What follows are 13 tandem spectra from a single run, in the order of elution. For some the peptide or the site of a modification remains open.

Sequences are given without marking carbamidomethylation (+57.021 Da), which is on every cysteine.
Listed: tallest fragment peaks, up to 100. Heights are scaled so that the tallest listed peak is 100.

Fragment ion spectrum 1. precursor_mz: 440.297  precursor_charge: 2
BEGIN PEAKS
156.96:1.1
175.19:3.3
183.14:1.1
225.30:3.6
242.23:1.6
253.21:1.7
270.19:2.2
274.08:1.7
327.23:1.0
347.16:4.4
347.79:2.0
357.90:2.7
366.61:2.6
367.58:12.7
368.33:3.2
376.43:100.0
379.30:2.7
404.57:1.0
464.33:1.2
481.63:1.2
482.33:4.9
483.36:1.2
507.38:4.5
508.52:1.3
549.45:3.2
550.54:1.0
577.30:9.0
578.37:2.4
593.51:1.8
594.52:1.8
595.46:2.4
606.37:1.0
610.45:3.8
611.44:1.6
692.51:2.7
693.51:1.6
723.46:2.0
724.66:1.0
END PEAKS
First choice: RLPPLRK (prob. 0.90)
Modified residues: none | Monoisotopic mass: 878.5814 Da | Bonds covered: 3 of 6 | Cleavage: one end was not made by the enzyme
Explained peaks:
- y5, 610.45
- b2, 270.19
- b5, 577.30
- b6 2+, 367.58
- a5, 549.45
- b5 isotope, 578.37
- y5 isotope, 611.44

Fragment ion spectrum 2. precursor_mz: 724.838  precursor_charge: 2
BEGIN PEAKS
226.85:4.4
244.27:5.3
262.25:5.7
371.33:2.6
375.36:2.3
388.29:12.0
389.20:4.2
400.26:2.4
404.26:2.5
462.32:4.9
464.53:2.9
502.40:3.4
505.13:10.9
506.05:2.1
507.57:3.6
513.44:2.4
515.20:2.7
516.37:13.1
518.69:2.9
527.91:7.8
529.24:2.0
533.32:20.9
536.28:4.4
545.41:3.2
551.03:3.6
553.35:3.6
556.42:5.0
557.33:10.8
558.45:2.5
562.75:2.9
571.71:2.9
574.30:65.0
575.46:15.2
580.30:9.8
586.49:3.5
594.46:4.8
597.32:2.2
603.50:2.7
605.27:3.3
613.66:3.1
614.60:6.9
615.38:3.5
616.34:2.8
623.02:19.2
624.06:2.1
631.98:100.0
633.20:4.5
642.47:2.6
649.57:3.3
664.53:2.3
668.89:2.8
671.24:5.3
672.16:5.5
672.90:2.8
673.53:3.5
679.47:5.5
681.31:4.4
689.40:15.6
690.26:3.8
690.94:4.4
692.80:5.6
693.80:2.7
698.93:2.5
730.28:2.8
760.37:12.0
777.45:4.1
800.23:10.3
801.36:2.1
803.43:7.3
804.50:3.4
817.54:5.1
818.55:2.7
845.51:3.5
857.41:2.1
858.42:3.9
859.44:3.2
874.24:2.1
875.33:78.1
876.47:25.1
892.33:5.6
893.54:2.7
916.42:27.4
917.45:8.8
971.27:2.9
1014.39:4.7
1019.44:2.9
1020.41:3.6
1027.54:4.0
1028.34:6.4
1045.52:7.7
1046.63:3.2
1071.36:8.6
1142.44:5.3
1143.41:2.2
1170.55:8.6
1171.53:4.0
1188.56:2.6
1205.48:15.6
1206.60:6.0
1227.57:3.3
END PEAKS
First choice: SRCEVQDRGVGW (prob. 0.99)
Modified residues: only the fixed ones | Monoisotopic mass: 1447.6626 Da | Bonds covered: 7 of 11 | Cleavage: one end was not made by the enzyme
Explained peaks:
- y2, 262.25
- y5, 574.30
- y6, 689.40
- y8, 916.42
- y9, 1045.52
- y10, 1205.48
- b3, 404.26
- b4, 533.32
- b6, 760.37
- b7, 875.33
- b11 2+, 623.02
- y5-NH3, 557.33
- y9-H2O, 1027.54
- b4-H2O, 515.20
- b7-H2O, 857.41
- b7-NH3, 858.42
- b8-NH3, 1014.39
- b10-NH3, 1170.55
- b11-NH3, 1227.57
- a4, 505.13
- b8 2+ or b4-NH3, 516.37
- y5-NH3 isotope, 558.45
- y5 isotope, 575.46
- y6 isotope, 690.26
- b7 isotope, 876.47
- y8 isotope, 917.45
- y9 isotope, 1046.63
- b10-NH3 isotope, 1171.53
- y10 isotope, 1206.60

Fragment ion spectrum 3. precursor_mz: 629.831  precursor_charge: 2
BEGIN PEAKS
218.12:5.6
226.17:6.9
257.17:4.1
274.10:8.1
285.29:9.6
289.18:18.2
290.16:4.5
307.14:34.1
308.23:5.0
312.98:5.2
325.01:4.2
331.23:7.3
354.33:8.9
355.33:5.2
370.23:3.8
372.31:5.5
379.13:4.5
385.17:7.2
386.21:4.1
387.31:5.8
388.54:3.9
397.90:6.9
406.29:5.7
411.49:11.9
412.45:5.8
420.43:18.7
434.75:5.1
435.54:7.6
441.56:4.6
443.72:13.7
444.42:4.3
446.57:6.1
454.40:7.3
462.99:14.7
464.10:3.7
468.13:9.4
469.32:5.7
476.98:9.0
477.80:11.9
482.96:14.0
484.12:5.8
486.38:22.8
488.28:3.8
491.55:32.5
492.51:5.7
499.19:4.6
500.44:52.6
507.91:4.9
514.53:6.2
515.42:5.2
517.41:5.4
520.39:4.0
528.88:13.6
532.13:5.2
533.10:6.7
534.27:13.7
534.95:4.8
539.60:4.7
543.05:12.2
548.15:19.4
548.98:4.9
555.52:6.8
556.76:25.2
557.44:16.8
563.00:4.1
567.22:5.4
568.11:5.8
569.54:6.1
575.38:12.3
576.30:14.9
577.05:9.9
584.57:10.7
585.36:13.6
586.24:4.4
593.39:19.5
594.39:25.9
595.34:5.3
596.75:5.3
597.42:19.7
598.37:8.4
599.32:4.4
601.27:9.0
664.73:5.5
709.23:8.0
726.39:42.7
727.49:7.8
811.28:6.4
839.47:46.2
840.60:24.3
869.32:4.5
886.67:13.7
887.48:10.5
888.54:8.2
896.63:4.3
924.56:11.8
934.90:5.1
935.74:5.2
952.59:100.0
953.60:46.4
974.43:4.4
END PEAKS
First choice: RKSPQELLCGA (prob. 0.99)
Modified residues: only the fixed ones | Monoisotopic mass: 1257.6500 Da | Bonds covered: 7 of 10 | Cleavage: one end was not made by the enzyme
Explained peaks:
- y3, 307.14
- y8, 887.48
- y9, 974.43
- b2, 285.29
- b3, 372.31
- b5, 597.42
- b6, 726.39
- b7, 839.47
- b8, 952.59
- b8 2+, 476.98
- b10 2+, 585.36
- y3-H2O, 289.18
- b3-H2O, 354.33
- a2, 257.17
- a8, 924.56
- b5 isotope, 598.37
- b6 isotope, 727.49
- b7 isotope, 840.60
- b8 isotope, 953.60

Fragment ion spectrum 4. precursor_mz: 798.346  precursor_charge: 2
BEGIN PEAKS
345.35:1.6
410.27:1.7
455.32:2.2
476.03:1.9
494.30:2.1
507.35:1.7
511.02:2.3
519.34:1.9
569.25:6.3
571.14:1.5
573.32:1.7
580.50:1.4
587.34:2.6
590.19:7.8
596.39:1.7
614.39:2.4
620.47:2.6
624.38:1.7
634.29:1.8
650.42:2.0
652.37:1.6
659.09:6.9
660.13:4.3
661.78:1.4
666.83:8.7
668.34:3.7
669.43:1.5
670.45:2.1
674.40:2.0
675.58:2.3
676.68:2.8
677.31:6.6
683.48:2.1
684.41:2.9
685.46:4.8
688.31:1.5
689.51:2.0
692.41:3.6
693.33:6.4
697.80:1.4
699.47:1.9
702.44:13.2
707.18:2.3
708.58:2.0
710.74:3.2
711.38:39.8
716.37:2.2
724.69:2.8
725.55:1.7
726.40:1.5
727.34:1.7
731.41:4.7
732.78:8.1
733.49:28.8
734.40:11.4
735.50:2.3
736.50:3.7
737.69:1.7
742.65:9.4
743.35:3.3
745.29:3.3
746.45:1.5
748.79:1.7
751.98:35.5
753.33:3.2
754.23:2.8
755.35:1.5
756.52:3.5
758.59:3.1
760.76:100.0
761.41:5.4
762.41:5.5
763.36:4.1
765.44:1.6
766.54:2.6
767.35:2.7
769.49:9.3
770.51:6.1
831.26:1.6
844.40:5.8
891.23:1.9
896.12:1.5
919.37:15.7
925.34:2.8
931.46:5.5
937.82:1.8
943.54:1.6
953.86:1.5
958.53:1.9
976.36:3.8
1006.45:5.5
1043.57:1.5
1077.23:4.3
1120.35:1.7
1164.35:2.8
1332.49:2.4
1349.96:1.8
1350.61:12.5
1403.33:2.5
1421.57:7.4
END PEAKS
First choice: VSCENSPSDTSSVAVG (prob. 0.90)
Modified residues: only the fixed ones | Monoisotopic mass: 1594.6781 Da | Bonds covered: 6 of 15 | Cleavage: one end was not made by the enzyme
Explained peaks:
- y10, 919.37
- y11, 1006.45
- b5, 590.19
- b6, 677.31
- b9, 976.36
- b11, 1164.35
- b13, 1350.61
- b14, 1421.57
- b13-H2O, 1332.49

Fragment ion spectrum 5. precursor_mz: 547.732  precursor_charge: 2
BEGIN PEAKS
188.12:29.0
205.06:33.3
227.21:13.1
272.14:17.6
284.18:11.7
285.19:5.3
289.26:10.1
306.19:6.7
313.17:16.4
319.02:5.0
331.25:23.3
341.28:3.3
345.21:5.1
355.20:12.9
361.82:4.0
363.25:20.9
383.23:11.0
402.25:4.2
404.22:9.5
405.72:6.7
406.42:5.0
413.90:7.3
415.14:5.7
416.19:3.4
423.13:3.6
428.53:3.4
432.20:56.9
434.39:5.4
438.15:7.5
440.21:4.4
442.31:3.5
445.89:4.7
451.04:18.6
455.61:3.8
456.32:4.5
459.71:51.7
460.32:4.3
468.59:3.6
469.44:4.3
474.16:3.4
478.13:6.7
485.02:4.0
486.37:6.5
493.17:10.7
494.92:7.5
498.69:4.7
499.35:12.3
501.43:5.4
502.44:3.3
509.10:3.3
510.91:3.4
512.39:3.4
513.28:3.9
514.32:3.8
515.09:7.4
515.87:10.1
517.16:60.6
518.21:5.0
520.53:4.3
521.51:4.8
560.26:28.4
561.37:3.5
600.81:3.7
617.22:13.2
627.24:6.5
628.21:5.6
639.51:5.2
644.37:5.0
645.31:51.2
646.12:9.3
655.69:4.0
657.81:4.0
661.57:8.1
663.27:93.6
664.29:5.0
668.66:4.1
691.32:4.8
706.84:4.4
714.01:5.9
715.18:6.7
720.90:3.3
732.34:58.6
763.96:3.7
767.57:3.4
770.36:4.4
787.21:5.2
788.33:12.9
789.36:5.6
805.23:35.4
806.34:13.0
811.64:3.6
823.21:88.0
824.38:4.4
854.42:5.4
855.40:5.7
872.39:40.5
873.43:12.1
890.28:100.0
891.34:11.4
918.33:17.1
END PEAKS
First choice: SAICQGDGTW (prob. 0.99)
Modified residues: only the fixed ones | Monoisotopic mass: 1093.4499 Da | Bonds covered: 7 of 9
Explained peaks:
- y1, 205.06
- y2, 306.19
- y3, 363.25
- y4, 478.13
- y6, 663.27
- y7, 823.21
- b3, 272.14
- b4, 432.20
- b5, 560.26
- b6, 617.22
- b7, 732.34
- b9, 890.28
- y8-H2O, 918.33
- b9-H2O, 872.39
- a4, 404.22
- b5 isotope, 561.37
- y6 isotope, 664.29
- y7 isotope, 824.38
- b9-H2O isotope, 873.43
- b9 isotope, 891.34

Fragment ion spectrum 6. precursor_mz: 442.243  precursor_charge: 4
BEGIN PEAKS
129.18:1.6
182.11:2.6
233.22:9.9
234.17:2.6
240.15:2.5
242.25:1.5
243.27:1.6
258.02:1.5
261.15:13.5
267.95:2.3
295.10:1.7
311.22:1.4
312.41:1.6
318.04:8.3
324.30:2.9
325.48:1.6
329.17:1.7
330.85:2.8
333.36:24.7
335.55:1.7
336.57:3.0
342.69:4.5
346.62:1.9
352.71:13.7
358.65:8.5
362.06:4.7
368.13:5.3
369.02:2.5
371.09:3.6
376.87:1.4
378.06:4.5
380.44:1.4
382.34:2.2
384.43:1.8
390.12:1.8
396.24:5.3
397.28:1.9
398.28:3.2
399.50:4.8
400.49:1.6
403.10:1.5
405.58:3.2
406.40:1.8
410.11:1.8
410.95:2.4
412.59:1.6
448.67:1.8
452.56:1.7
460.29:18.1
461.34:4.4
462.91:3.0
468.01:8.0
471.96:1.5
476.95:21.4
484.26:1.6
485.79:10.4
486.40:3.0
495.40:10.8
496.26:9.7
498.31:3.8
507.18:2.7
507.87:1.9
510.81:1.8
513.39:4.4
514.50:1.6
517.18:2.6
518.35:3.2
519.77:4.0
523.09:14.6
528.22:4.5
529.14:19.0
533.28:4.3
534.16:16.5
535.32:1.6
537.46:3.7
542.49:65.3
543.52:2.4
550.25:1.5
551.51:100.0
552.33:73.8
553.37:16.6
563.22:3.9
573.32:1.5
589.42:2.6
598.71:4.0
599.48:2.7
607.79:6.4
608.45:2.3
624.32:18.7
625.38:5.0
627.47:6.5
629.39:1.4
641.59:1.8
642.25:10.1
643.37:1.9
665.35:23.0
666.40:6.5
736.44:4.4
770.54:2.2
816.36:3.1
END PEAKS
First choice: ERNIEKISMLEKIY (prob. 0.99)
Modified residues: none | Monoisotopic mass: 1764.9444 Da | Bonds covered: 6 of 13
Explained peaks:
- y1, 182.11
- y5, 665.35
- y5 2+, 333.36
- y10 2+, 627.47
- b4, 513.39
- b5, 642.25
- b8 2+, 485.79
- b9 2+, 551.51
- b12 2+, 736.44
- b13 3+, 529.14
- y4-H2O, 534.16
- b5-H2O, 624.32
- b8-H2O 2+, 476.95
- b9-H2O 2+, 542.49
- b4 isotope, 514.50
- y4-H2O isotope, 535.32
- b5-H2O isotope, 625.38
- b5 isotope, 643.37
- y5 isotope, 666.40

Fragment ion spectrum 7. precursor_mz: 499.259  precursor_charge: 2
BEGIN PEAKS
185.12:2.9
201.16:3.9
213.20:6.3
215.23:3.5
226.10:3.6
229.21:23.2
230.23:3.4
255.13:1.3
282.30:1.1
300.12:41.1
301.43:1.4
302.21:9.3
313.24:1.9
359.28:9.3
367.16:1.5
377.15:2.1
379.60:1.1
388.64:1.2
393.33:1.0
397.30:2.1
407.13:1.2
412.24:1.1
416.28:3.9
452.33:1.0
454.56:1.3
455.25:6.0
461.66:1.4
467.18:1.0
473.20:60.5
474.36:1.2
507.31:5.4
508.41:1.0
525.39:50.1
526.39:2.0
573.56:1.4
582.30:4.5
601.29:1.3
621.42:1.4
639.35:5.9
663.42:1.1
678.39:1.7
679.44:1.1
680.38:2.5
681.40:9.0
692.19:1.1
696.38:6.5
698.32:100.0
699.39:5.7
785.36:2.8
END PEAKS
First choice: VLSPQGGGPW (prob. 0.99)
Modified residues: none | Monoisotopic mass: 996.5029 Da | Bonds covered: 7 of 9 | Cleavage: one end was not made by the enzyme
Explained peaks:
- y2, 302.21
- y3, 359.28
- y4, 416.28
- y5, 473.20
- y7, 698.32
- y8, 785.36
- b2, 213.20
- b3, 300.12
- b4, 397.30
- b5, 525.39
- b6, 582.30
- b7, 639.35
- b8, 696.38
- y5-H2O, 455.25
- y7-H2O, 680.38
- y7-NH3, 681.40
- b5-H2O, 507.31
- a2, 185.12
- y5 isotope, 474.36
- b5-H2O isotope, 508.41
- b5 isotope, 526.39
- y7 isotope, 699.39

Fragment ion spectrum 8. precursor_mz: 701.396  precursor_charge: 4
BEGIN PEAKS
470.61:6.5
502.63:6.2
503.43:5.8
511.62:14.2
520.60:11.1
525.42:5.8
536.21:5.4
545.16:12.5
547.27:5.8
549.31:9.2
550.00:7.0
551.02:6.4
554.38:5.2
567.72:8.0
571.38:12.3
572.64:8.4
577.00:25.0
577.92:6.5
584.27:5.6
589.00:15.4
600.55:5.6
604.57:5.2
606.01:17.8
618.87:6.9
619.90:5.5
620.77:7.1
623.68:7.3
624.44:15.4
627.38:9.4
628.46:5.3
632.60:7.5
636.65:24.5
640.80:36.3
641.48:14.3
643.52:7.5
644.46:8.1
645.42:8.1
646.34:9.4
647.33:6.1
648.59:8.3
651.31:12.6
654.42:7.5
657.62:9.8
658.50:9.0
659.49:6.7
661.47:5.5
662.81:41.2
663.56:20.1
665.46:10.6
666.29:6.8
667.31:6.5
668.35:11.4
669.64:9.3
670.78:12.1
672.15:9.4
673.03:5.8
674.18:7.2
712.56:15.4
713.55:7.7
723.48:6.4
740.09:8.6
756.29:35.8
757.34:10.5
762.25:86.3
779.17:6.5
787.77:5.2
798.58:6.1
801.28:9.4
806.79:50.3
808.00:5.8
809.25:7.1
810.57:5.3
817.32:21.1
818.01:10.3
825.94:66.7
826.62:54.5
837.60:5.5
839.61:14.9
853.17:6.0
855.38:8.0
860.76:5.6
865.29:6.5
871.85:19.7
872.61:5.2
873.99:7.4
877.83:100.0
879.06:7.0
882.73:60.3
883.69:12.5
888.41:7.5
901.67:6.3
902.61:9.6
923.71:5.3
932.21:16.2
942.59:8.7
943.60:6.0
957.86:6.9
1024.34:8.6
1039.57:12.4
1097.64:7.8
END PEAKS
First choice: TANVGKGQPSVLQVVNLPIVERPVCK (prob. 0.99)
Modified residues: only the fixed ones | Monoisotopic mass: 2801.5586 Da | Bonds covered: 12 of 25 | Cleavage: one end was not made by the enzyme
Explained peaks:
- y9, 1097.64
- y10 2+, 606.01
- y11 2+, 662.81
- y12 2+, 712.56
- y13 2+, 762.25
- y14 2+, 825.94
- y15 2+, 882.73
- y16 2+, 932.21
- y18 2+, 1024.34
- y22 3+, 806.79
- y24 3+, 877.83
- b6, 571.38
- b8, 756.29
- b11, 1039.57
- b12 2+, 577.00
- b13 2+, 640.80
- b15 2+, 740.09
- b8 isotope, 757.34

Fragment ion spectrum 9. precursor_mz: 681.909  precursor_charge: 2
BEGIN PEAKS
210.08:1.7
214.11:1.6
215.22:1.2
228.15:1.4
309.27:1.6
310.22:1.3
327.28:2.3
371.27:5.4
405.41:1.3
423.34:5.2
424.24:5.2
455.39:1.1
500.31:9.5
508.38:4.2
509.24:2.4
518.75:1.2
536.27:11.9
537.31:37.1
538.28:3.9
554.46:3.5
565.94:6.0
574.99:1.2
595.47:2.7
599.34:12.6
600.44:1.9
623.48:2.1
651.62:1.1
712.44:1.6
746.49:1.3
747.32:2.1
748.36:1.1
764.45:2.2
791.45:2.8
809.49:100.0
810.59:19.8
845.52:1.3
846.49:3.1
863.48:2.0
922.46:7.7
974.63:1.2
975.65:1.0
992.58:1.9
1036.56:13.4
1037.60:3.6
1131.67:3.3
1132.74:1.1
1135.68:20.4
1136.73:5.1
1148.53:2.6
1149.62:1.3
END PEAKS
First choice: QVVNLPIVERPV (prob. 0.50); else QVVNLPLVERPV (prob. 0.50)
Explained peaks under the best match:
- y3, 371.27
- y4, 500.31
- y5, 599.34
- y7, 809.49
- y8, 922.46
- y9, 1036.56
- y10, 1135.68
- b3, 327.28
- b5, 554.46
- b7, 764.45
- b8, 863.48
- b9, 992.58
- b10, 1148.53
- y7-H2O, 791.45
- b4-H2O, 423.34
- b5-H2O, 536.27
- b5-NH3, 537.31
- b7-H2O, 746.49
- b7-NH3, 747.32
- b8-H2O, 845.52
- b8-NH3, 846.49
- b10-NH3, 1131.67
- b5-NH3 isotope, 538.28
- y5 isotope, 600.44
- b7-NH3 isotope, 748.36
- y7 isotope, 810.59
- y9 isotope, 1037.60
- b10-NH3 isotope, 1132.74
- y10 isotope, 1136.73
- b10 isotope, 1149.62

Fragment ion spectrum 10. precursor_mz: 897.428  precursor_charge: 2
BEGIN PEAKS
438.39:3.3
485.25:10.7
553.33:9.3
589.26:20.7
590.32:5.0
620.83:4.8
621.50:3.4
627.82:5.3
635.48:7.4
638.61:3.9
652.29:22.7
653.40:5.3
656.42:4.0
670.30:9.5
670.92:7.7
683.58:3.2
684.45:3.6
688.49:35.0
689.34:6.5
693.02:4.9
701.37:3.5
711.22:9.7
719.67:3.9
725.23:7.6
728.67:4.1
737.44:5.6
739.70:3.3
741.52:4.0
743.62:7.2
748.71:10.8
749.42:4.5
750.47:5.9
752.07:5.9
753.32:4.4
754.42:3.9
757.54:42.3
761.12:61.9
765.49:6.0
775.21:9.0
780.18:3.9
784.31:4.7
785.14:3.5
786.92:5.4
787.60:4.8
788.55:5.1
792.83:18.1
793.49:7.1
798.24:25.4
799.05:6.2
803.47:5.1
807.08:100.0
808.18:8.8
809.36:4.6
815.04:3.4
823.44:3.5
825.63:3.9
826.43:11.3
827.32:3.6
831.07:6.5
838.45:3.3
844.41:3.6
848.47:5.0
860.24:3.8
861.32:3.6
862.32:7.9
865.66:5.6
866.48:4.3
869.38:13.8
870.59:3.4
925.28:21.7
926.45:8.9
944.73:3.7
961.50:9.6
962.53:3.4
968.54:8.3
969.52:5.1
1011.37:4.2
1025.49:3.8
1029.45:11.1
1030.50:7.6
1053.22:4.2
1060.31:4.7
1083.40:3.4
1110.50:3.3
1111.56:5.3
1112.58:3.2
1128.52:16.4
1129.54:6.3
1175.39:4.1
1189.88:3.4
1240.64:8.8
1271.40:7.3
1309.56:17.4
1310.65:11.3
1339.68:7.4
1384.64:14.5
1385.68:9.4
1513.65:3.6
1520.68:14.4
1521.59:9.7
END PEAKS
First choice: CLPNPEDVKM(ox)ALEVY (prob. 0.99)
Modified residues: oxidation on M10 | Monoisotopic mass: 1792.8376 Da | Bonds covered: 8 of 14 | Cleavage: one end was not made by the enzyme
Explained peaks:
- y7, 869.38
- y8, 968.54
- y9, 1083.40
- y11, 1309.56
- y13, 1520.68
- y13 2+, 761.12
- b4, 485.25
- b6, 711.22
- b7, 826.43
- b8, 925.28
- b12, 1384.64
- b13, 1513.65
- b13 2+, 757.54
- b14 2+, 807.08
- a9, 1025.49
- b7 isotope, 827.32
- b8 isotope, 926.45
- y8 isotope, 969.52
- y11 isotope, 1310.65
- b12 isotope, 1385.68
- y13 isotope, 1521.59

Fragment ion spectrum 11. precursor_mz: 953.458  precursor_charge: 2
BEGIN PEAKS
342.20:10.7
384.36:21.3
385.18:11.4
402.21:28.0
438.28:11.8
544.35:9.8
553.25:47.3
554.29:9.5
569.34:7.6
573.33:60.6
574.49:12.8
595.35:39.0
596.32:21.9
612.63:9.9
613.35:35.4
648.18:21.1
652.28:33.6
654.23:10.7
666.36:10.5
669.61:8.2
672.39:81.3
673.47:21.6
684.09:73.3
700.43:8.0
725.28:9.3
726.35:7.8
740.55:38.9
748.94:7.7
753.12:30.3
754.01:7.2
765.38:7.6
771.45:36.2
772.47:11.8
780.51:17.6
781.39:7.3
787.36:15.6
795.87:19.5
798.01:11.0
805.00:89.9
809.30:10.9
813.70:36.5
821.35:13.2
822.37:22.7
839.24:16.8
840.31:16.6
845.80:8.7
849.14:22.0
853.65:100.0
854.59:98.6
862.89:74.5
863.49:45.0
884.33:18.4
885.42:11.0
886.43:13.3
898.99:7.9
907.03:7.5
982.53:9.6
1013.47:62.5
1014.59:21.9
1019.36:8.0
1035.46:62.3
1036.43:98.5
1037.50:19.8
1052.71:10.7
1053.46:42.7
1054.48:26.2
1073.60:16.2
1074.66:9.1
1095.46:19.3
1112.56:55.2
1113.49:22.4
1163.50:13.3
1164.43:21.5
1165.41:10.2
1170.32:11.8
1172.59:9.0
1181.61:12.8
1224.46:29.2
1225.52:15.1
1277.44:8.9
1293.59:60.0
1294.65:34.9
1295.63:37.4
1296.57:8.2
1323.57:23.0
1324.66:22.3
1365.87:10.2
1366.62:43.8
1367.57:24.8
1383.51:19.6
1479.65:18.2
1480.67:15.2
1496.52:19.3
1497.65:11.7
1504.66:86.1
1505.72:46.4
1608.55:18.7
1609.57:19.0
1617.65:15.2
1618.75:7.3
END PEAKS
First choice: QCLPNPEDVKMALEVY (prob. 0.99)
Modified residues: only the fixed ones | Monoisotopic mass: 1904.9012 Da | Bonds covered: 9 of 15 | Cleavage: one end was not made by the enzyme
Explained peaks:
- y6, 725.28
- y7, 853.65
- y11, 1293.59
- y13, 1504.66
- y13 2+, 753.12
- y14, 1617.65
- b3, 402.21
- b5, 613.35
- b7, 839.24
- b9, 1053.46
- b10, 1181.61
- b12, 1383.51
- b13 2+, 748.94
- b15 2+, 862.89
- b5-H2O, 595.35
- b7-H2O, 821.35
- b7-NH3, 822.37
- b9-H2O, 1035.46
- b10-H2O, 1163.50
- b13-NH3, 1479.65
- b9 isotope, 1054.48
- y11 isotope, 1294.65
- b13-NH3 isotope, 1480.67
- y13 isotope, 1505.72
- y14 isotope, 1618.75

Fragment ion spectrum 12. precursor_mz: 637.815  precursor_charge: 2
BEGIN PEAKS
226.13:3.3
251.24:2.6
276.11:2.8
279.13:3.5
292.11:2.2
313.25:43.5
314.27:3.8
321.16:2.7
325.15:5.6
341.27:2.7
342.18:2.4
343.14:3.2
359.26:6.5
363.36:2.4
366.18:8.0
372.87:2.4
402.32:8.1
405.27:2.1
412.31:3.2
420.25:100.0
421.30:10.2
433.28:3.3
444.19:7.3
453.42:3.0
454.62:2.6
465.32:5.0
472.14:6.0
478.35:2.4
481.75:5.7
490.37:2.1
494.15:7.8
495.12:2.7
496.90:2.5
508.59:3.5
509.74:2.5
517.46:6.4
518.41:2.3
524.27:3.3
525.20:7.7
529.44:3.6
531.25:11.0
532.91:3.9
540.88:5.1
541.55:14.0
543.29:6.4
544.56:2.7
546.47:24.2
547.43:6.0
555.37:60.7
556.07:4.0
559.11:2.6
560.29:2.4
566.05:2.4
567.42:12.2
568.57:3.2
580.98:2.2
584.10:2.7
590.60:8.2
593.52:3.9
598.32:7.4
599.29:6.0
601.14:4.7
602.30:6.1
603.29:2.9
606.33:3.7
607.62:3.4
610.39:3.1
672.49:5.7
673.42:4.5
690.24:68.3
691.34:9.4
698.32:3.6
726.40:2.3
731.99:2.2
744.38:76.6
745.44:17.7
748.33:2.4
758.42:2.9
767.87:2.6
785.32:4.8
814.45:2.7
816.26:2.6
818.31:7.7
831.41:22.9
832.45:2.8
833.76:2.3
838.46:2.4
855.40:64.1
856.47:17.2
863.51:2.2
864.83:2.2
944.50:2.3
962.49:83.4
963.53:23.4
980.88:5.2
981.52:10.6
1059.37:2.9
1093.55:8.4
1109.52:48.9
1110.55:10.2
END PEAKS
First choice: KSGFPQVSMFF (prob. 0.99)
Modified residues: none | Monoisotopic mass: 1273.6165 Da | Bonds covered: 6 of 10
Explained peaks:
- y2, 313.25
- y3, 444.19
- y4, 531.25
- y6, 758.42
- y7, 855.40
- b4, 420.25
- b7, 744.38
- b8, 831.41
- b9, 962.49
- b10, 1109.52
- b10 2+, 555.37
- b4-H2O, 402.32
- b7-H2O, 726.40
- b8-NH3, 814.45
- b9-H2O, 944.50
- b10-H2O 2+, 546.47
- b4 isotope, 421.30
- b7 isotope, 745.44
- b8 isotope, 832.45
- y7 isotope, 856.47
- b9 isotope, 963.53
- b10 isotope, 1110.55

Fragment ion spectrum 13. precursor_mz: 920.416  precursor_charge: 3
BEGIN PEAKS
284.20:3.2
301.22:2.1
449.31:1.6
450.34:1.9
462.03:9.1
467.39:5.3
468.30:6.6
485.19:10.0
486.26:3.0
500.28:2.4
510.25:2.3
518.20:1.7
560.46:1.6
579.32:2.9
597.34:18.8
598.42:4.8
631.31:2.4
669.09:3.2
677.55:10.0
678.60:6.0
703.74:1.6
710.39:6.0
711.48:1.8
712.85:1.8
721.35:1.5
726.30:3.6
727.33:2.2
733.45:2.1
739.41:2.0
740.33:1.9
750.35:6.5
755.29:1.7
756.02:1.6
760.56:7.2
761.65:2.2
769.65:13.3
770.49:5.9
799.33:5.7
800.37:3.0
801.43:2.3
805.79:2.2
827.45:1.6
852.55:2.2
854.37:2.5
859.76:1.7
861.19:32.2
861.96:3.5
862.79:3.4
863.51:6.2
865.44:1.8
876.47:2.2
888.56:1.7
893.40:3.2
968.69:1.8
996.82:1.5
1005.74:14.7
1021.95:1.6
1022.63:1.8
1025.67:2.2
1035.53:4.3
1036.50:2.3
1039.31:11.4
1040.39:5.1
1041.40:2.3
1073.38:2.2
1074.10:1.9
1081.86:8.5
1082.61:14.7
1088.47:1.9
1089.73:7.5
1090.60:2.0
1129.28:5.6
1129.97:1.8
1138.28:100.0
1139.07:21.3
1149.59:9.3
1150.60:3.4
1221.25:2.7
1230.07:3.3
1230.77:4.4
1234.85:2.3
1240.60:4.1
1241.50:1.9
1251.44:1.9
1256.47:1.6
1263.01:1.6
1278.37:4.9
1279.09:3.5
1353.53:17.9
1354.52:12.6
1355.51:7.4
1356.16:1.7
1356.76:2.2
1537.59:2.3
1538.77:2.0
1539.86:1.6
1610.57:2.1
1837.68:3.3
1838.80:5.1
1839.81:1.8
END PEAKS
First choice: WNPSPPACEPNSCINLPDIPHASW (prob. 0.99)
Modified residues: only the fixed ones | Monoisotopic mass: 2758.2268 Da | Bonds covered: 11 of 23 | Cleavage: one end was not made by the enzyme
Explained peaks:
- y4, 500.28
- y5, 597.34
- y6, 710.39
- y8 2+, 462.03
- y9, 1035.53
- y10, 1149.59
- y15 2+, 861.19
- y17 2+, 1005.74
- y19 2+, 1089.73
- y20 2+, 1138.28
- y22 2+, 1230.07
- b2, 301.22
- b4, 485.19
- b7, 750.35
- b9, 1039.31
- b14, 1610.57
- b14 2+, 805.79
- b16, 1837.68
- b18 2+, 1025.67
- b19 2+, 1081.86
- y5-H2O, 579.32
- b2-NH3, 284.20
- b8-NH3, 893.40
- b4 isotope, 486.26
- y5 isotope, 598.42
- y6 isotope, 711.48
- y9 isotope, 1036.50
- b9 isotope, 1040.39
- y10 isotope, 1150.60

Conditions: The sample was sourced from Homo sapiens. Sample details: material: plasma; extract: pull-down eluate, SDS-PAGE gel band, trypsin and chymotrypsin in-gel digest; fraction: gel spot 14. Digestion: chymotrypsin. Measured on LTQ Orbitrap (CID). Fragment m/z values are accurate only to about 0.5.